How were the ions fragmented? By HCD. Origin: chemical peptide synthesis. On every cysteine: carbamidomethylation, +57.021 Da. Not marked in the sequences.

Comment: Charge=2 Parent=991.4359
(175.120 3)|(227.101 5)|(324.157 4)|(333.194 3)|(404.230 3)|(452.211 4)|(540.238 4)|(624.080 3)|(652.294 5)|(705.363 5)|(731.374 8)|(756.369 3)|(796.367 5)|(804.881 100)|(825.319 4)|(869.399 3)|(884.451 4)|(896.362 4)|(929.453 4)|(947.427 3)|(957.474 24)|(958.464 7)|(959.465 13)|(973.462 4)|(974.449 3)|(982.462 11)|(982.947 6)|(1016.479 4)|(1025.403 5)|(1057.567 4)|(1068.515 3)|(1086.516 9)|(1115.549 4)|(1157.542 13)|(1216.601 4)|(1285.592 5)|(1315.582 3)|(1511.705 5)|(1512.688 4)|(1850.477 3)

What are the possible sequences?
EDEPPEQAEPEPTEAWK (high)

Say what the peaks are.
333.19 → y2+ +WK
404.23 → y3+ +A
731.37 → y6+ +PTE
957.47 → y8+ +PE
1086.52 → y9+ +E
1157.54 → y10+ +A
1285.59 → y11+ +Q
1511.71 → y13+ +PE
756.37 → y13++
804.88 → y14++ +P
869.40 → y15++ +E
825.32 → b7+
896.36 → b8+ +A
1025.40 → b9+ +E
1068.52 → y9-H2O+
796.37 → y14-NH3++
227.10 → internal-EP
324.16 → internal-EPP
452.21 → internal-PPEQ
652.29 → internal-PPEQAE

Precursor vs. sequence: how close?
The calculated value is m/z 991.4367, and the resulting error is -0.8 ppm.

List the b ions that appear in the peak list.
b7, b8 and b9.

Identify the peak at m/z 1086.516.
Ion: y9+. m/z: 1086.516. Corresponds to the last 9 residues (EPEPTEAWK), charge 1+.